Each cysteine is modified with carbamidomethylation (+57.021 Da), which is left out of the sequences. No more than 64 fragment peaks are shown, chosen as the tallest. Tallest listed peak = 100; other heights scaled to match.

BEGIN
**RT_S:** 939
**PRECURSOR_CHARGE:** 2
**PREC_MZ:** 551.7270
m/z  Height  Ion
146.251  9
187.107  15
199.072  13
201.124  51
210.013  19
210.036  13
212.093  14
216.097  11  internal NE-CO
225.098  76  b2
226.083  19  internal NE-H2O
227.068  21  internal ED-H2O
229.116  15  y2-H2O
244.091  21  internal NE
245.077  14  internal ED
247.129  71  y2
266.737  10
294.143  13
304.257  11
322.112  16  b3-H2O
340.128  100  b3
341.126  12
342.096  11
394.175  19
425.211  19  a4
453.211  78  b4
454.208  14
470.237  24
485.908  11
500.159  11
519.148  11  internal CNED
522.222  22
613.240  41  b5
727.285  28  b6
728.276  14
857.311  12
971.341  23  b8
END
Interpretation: SHDLCNEDL
How sure: secure
Error: -0.2 ppm; Bonds covered: 7 of 8; Organism: Homo sapiens

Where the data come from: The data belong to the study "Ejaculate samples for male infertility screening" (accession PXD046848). The sample was prepared from Homo sapiens. The study compares the proteome of whole ejaculate with the proteomes of seminal plasma and spermatozoa separated from the same ejaculate. The aim is to judge whether ejaculate can serve as a simple specimen for protein markers of male fertility. Semen came from three healthy normozoospermic fertile donors; each fraction was measured by label-free shotgun proteomics with technical replicate injections. Conditions of this sample: material: spermatozoa; clinical group: healthy normozoospermic fertile. Cleaved with trypsin. MS/MS acquired on Q Exactive HF.